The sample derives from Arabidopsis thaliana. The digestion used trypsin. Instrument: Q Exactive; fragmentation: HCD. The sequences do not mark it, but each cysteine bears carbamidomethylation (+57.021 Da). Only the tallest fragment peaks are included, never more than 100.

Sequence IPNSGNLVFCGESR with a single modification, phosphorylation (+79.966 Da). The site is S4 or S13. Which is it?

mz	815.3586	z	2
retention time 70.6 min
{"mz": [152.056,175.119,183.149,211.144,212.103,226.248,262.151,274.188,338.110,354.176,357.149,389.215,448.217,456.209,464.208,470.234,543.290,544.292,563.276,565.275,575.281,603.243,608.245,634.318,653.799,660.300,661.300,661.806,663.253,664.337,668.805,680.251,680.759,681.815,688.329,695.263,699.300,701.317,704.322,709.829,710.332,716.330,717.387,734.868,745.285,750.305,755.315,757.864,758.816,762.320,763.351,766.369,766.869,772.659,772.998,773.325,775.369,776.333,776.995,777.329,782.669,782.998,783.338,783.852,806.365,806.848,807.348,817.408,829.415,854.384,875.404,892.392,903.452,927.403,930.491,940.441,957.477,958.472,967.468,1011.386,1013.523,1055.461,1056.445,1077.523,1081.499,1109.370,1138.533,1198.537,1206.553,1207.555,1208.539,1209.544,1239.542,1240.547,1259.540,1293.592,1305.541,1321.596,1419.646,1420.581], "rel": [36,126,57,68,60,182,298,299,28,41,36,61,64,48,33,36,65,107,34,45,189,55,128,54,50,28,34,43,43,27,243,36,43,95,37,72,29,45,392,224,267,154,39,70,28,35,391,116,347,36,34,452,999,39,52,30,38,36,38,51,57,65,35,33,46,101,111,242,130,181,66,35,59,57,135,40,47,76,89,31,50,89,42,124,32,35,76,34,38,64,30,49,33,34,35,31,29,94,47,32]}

With the modification on S4 there is a fit to y2 at 262.151, y6 at 755.315 and y7 at 854.384; with it on S13 there is not. The modification lies on S4, hence IPNS[Phospho]GNLVFCGESR.

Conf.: near certain
Explained peaks: 175.119 is y1, 262.151 is y2, 448.217 is y4, 608.245 is y5, 755.315 is y6, 854.384 is y7, 967.468 is y8, 1138.533 is y10, 1305.541 is y11, 758.816 is y13++, 211.144 is b2, 663.253 is b6, 776.333 is b7, 875.404 is b8, 1207.555 is y11-H3PO4, 1321.596 is y12-H3PO4, 661.300 is y12-H3PO4++, 709.829 is y13-H3PO4++, 750.305 is y13-NH3++, 565.275 is b6-H3PO4, 183.149 is a2, 766.369 is precursor-H3PO4++, 806.848 is precursor-NH3++, 661.806 is y12-H3PO4++ isotope, 710.332 is y13-H3PO4++ isotope, 807.348 is precursor-NH3++ isotope